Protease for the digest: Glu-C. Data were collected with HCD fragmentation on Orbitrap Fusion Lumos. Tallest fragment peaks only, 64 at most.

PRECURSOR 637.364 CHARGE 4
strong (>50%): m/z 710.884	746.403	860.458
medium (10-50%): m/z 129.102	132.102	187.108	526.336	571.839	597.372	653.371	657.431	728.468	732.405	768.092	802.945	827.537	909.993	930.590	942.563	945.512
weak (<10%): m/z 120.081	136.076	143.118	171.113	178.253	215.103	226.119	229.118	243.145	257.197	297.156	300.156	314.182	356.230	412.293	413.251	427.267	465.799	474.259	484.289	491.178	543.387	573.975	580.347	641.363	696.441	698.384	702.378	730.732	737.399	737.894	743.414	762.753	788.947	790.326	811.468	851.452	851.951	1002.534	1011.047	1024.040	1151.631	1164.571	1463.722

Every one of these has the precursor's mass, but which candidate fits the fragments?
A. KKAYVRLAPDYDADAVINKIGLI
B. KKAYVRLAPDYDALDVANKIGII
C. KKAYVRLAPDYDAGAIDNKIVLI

(B)
Matching b and y ions: 16 for A, 23 for B and 12 for C.

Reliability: firm, 99%
Peak identities:
746.40	b13++
860.46	b15++
710.88	b12++
728.47	y7
129.10	b2++
132.10	y1
657.43	y6
571.84	b10++
802.95	b14++
942.56	y9
909.99	b16++
945.51	b17++
768.09	b21+++
653.37	b11++
930.59	b8
827.54	y8
187.11	internal-DV-CO
427.27	internal-ANKI
1002.53	b18++
229.12	internal-LD
543.39	y5
136.08	imm(Y)
143.12	internal-VA-CO
243.15	internal-NK
413.25	internal-VANK
737.89	b13-NH3++
465.80	b8++
412.29	internal-KIGI
851.95	b15-NH3++
171.11	internal-VA
257.20	b2
491.18	internal-PDYD
474.26	b12+++
356.23	internal-NKI
1151.63	b21++
215.10	internal-DV
314.18	internal-ANK
737.40	b13-H2O++
300.16	internal-DAL
851.45	b15-H2O++
573.98	b15+++